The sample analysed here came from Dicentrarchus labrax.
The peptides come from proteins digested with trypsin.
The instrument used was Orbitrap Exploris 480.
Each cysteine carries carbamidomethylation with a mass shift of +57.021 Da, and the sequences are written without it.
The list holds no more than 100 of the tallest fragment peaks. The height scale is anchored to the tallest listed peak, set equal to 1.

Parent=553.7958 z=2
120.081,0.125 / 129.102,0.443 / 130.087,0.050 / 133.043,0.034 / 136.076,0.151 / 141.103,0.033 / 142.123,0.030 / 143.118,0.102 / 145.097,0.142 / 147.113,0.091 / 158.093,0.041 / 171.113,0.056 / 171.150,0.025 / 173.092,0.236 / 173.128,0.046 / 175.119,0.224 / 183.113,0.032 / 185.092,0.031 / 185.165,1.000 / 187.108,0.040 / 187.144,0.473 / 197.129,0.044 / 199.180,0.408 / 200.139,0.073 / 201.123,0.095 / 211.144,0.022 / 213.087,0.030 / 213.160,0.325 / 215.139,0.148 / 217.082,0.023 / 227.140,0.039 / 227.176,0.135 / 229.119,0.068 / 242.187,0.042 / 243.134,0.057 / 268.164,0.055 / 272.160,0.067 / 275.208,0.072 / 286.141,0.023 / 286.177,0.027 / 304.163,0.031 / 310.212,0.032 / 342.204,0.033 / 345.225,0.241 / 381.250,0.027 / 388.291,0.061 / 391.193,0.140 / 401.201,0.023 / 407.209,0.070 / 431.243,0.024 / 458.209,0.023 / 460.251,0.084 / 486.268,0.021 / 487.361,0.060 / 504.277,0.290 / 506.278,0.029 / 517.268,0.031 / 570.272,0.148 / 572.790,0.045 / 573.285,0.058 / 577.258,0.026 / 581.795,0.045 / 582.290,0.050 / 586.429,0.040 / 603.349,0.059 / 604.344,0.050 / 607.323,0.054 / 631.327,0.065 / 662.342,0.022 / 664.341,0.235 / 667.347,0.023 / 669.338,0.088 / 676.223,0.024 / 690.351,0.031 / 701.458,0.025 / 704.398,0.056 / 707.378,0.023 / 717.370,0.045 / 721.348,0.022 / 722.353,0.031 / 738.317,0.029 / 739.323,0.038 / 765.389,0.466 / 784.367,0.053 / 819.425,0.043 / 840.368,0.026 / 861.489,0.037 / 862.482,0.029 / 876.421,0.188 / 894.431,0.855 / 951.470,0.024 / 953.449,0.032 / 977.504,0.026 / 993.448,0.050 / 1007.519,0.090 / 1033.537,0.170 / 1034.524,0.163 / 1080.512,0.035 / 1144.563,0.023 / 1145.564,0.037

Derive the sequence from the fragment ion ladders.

The neutral mass of the precursor (m/z 553.7958, 2+) is 1105.577 Da.

y ladder, starting at 19.018 for water plus a proton, read from the C-terminus:
y1 175.119: +156.101 = R
y3 345.225: +170.106 = tentatively A + V, or G + L/I, order unknown
y4 460.251: +115.026 = D
y5 607.323: +147.072 = F
y6 664.341: +57.018 = G
y7 765.389: +101.048 = T
y8 894.431: +129.042 = E
y9 1007.519: +113.088 = L/I
What remains between the final y ion and the whole peptide (MH+)? 99.07 = V

Starting from a proton (1.007), the b series reads from the N-terminus:
b2 213.160: +212.153 = tentatively L/I + V, order unknown
b3 342.204: +129.044 = E

Putting the steps together: VLETGFD<gap 170.106>R. This is not a full sequence. I and L are not distinguished.

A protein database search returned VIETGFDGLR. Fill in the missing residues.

170.106 = GL (calculated 170.106)
The whole peptide comes to 1105.577 Da, against 1105.577 measured.

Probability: 99%
Assigned peaks:
m/z 120.081: imm F
m/z 158.093: y1-NH3
m/z 175.119: y1
m/z 185.165: a2
m/z 213.160: b2
m/z 286.141: int. DGL
m/z 304.163: y5(2+)
m/z 342.204: b3
m/z 345.225: y3
m/z 401.201: int. IETG
m/z 460.251: y4
m/z 607.323: y5
m/z 664.341: y6
m/z 765.389: y7
m/z 876.421: y8-H2O
m/z 894.431: y8
m/z 1007.519: y9
Likely also present: ILTAVEGDCDVVLKK, 3+, precursor 553.97. Ions: y1 147.113, b2 227.176, y2 275.208, y3 388.291, y4 487.361, y5 586.429, y6 701.458, y7 861.489, y9 1033.537